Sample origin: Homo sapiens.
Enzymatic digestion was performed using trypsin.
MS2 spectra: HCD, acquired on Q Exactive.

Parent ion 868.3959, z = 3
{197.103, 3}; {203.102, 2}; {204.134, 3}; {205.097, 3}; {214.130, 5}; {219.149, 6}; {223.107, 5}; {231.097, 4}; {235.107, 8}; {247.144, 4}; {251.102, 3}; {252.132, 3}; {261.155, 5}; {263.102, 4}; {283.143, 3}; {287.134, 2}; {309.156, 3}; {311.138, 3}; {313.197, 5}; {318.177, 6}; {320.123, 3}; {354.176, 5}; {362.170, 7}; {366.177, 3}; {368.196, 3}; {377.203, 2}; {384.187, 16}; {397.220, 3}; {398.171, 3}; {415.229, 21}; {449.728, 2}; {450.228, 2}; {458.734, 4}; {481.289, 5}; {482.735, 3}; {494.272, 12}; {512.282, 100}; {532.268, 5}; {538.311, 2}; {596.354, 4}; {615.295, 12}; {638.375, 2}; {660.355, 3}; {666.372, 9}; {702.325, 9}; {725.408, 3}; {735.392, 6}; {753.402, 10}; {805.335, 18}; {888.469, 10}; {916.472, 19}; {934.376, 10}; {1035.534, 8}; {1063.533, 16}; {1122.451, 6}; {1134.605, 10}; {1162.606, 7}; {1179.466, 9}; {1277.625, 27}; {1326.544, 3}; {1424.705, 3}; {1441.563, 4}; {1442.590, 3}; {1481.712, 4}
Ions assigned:
204.134 y2
261.155 y3
318.177 y4
415.229 y5
512.282 y6
615.295 y7
702.325 y8
805.335 y9
934.376 y10
1122.451 y12
1179.466 y13
1326.544 y14
1441.563 y15
214.130 b2
313.197 b3
481.289 b5
538.311 b6
666.372 b7
753.402 b8
377.203 b8 2+
916.472 b9
458.734 b9 2+
1063.533 b10
532.268 b10 2+
1162.606 b11
1277.625 b12
1424.705 b13
1481.712 b14
197.103 b2-NH3
735.392 b8-H2O
368.196 b8-H2O 2+
449.728 b9-H2O 2+
450.228 b9-NH3 2+
638.375 a7
725.408 a8
888.469 a9
1035.534 a10
1134.605 a11
203.102 int TE-CO
205.097 int FG
219.149 int FV-CO
223.107 int SY-CO
231.097 int TE
235.107 int DF-CO
247.144 int FV
251.102 int SY
252.132 int PPG
263.102 int DF
283.143 int YF-CO
309.156 int PPGG
311.138 int YF
320.123 int DFG
354.176 int PAGQ
362.170 int FVD
366.177 int PPGGG
398.171 int SYF
Rank 1: GRVPAGQSYFVDFGSTECSCPPGGGK (very strong, 99%)
Mods: none
Chemical formula: C112H167N31O37S2
Error: +3.0 ppm
Share of listed intensity explained: 91%
Bonds covered: 21 of 25
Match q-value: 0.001
Protein's organism: Homo sapiens
Measured neutral mass: 2602.166 Da
Order not shown by the fragments: G1-R2, P4-A5, S15-T16, G25-K26